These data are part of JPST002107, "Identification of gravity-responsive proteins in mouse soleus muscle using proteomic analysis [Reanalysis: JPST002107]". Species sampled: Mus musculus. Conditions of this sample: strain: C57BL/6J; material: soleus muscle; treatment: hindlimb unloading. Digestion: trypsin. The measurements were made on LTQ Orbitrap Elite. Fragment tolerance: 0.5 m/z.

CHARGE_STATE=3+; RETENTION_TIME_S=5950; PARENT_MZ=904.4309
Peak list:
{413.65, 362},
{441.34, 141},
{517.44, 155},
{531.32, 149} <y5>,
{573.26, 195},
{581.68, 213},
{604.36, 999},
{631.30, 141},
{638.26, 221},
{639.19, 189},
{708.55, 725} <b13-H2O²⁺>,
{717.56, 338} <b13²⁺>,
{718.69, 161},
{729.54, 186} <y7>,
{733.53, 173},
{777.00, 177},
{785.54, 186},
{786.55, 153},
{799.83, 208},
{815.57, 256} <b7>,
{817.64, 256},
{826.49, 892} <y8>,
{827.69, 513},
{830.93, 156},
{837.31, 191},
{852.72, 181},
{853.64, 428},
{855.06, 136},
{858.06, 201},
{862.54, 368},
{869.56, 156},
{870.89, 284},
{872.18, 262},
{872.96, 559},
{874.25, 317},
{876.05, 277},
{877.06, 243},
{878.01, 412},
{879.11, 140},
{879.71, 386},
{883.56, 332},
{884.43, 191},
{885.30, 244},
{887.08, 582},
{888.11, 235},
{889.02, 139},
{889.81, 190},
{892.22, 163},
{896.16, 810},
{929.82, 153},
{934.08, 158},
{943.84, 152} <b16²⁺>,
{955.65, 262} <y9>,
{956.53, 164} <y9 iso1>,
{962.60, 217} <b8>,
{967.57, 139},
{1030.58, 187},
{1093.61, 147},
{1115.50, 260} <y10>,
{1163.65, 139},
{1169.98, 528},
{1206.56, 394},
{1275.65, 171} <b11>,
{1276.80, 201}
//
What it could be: {"[+57.0215]-HGGEDYVFSLLTGYC[+57.0215]EPPTGVSLR": "long shot", "H[+57.0215]GGEDYVFSLLTGYC[+57.0215]EPPTGVSLR": "long shot"}
The peaks do not settle the modification site.
Neutral mass: 2710.271 Da